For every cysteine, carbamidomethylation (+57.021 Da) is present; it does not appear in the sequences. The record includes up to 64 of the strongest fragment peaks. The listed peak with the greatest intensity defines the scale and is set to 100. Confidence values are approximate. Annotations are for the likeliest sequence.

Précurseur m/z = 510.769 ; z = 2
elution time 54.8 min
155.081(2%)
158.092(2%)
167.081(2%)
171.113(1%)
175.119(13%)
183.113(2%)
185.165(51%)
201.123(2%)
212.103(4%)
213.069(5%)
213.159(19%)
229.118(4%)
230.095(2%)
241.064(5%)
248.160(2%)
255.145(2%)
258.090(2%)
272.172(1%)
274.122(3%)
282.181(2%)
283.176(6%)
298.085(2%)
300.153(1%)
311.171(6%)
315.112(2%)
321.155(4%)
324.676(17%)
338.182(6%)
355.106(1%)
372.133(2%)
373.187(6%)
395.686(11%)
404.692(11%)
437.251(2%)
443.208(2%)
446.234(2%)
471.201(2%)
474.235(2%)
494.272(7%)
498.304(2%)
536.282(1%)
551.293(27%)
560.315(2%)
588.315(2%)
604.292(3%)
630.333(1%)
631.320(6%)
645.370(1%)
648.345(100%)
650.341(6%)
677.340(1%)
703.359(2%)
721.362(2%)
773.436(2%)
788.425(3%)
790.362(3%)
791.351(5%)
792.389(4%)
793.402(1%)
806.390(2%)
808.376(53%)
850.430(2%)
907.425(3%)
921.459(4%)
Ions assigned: 175.119 y1+ +R | 338.182 y2+ +Y | 437.251 y3+ +V | 494.272 y4+ +G | 551.293 y5+ +G | 648.345 y6+ +P | 324.676 y6++ | 808.376 y7+ +C | 404.692 y7++ | 921.459 y8+ +I | 213.159 b2+ +VI | 373.187 b3+ +C | 158.092 y1-NH3+ | 321.155 y2-NH3+ | 631.320 y6-NH3+ | 791.351 y7-NH3+ | 185.165 a2+ | 155.081 int(PG) | 212.103 int(PGG) | 230.095 int(CP-CO) | 258.090 int(CP) | 274.122 int(IC) | 311.171 int(PGGV) | 315.112 int(CPG) | 372.133 int(CPGG) | 474.235 int(PGGVY)
Top hit: VICPGGVYR
Match confidence: 0.99
Mods: only the fixed ones
Calculated monoisotopic mass: 1019.5222 Da
Share of listed intensity explained: 78%
Backbone bonds with an ion: 8 of 8
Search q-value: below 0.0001
From protein: Phenylalanine--tRNA ligase alpha subunit (pheS, Q5LMG9)
Location: 191-199
Protein's organism: Ruegeria pomeroyi
Precursor neutral mass: 1019.523 Da

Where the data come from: Species listed for the study: Alteromonas macleodii and Ruegeria pomeroyi DSS-3. Experimental condition: strain: DSS-3; material: cells; medium: acetate. The digesting enzyme was trypsin. Acquisition was done on Orbitrap Fusion.